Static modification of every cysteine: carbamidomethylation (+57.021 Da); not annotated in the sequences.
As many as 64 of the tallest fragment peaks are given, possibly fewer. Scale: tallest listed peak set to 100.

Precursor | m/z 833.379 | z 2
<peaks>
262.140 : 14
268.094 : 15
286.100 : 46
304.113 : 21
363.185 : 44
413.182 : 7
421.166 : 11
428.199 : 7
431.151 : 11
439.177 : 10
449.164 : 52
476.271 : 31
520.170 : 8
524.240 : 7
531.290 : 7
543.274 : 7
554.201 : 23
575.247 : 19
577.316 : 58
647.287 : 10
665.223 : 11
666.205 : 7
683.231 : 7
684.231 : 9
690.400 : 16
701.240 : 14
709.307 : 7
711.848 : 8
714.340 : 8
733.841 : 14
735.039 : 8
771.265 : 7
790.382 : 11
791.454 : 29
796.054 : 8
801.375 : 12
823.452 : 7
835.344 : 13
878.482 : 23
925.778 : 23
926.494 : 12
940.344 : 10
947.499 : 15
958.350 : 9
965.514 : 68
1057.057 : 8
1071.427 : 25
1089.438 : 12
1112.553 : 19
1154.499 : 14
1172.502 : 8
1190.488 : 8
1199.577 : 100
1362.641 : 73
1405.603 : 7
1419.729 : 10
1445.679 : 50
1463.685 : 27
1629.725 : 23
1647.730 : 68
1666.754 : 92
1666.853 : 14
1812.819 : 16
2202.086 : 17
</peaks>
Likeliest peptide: DSTYSM(ox)SSTLTLTKD (99%)
Formula: C68H112N16O30S | Theoretical neutral mass: 1664.7451 Da | Bonds covered: 12 of 14 | Measured neutral mass: 1664.743 Da
Peaks accounted for:
262.140 y2
363.185 y3
476.271 y4
577.316 y5
690.400 y6
791.454 y7
878.482 y8
965.514 y9
1112.553 y10
1199.577 y11
1362.641 y12
1463.685 y13
304.113 b3
554.201 b5
701.240 b6
1089.438 b10
1190.488 b11
947.499 y9-H2O
1445.679 y13-H2O
286.100 b3-H2O
449.164 b4-H2O
683.231 b6-H2O
958.350 b9-H2O
1071.427 b10-H2O
801.375 precursor-CH4SO²⁺

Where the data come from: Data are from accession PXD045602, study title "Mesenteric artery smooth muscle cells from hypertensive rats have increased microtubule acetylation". Sample source (organism): Rattus norvegicus. Sample details: material: mesenteric artery; extract: anti-acetylated tubulin immunoprecipitation, trypsin and Glu-C digest. The peptides result from digestion with trypsin. The spectra were recorded on timsTOF Pro. Processing: isotope clusters collapsed and converted to charge 1; other peaks left as measured.